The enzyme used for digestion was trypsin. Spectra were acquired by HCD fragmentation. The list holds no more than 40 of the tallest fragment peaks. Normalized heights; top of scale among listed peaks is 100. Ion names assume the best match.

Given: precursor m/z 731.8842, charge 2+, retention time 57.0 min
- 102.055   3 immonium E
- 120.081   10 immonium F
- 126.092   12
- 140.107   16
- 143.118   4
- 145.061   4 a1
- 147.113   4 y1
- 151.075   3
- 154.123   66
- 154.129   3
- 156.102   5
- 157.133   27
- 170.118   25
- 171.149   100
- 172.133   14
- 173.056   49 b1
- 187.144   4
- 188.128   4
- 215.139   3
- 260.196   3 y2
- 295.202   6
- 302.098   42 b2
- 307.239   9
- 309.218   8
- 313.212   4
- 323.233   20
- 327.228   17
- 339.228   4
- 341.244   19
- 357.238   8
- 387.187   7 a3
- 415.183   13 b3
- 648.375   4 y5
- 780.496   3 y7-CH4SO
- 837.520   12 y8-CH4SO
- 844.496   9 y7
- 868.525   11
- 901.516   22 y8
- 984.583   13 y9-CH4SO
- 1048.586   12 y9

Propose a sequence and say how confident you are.
(carb)-EEIFGPVM(ox)QILK
Confidence: probable